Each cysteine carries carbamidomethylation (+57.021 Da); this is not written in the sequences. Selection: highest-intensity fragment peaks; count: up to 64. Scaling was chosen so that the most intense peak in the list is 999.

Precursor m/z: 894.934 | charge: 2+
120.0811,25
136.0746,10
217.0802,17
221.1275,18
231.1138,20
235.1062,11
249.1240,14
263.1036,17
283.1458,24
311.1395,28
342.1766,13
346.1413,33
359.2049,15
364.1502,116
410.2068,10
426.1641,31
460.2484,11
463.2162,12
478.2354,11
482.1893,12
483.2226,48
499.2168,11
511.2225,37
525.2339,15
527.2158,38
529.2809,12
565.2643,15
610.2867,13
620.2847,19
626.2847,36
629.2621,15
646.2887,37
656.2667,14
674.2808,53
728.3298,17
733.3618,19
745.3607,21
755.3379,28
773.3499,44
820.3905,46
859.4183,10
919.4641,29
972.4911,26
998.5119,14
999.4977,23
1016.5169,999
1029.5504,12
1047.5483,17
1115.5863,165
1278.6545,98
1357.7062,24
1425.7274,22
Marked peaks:
y3 359.2049
y4 460.2484
y5 620.2847
y6 733.3618
y7 820.3905
y8 919.4641
y9 1016.5169
y10 1115.5863
y11 1278.6545
y12 1425.7274
b2 249.1240
b3 364.1502
b4 511.2225
b5 674.2808
b6 773.3499
y3-NH3 342.1766
y9-H2O 998.5119
y9-NH3 999.4977
b2-H2O 231.1138
b3-H2O 346.1413
b5-H2O 656.2667
b6-H2O 755.3379
a2 221.1275
a4 483.2226
a5 646.2887
int. TD 217.0802
int. DF-CO 235.1062
int. DF 263.1036
int. FY-CO 283.1458
int. FY 311.1395
int. FYV 410.2068
int. DFY 426.1641
int. DFYV 525.2339
int. TDFY 527.2158
immonium F 120.0811
immonium Y 136.0746
Suggested sequence: FTDFYVPVSLCTPSR
Conf.: 0.99
Formula: C82H121N19O24S | Theoretical neutral mass: 1787.8553 Da | Order not fixed by the main ion series: F1-T2, P13-R15

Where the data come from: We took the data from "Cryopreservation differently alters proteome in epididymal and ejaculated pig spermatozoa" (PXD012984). Organism of origin: Sus scrofa domesticus. Sample details: material: spermatozoa. The proteins had been digested by trypsin. Spectra from TripleTOF 5600.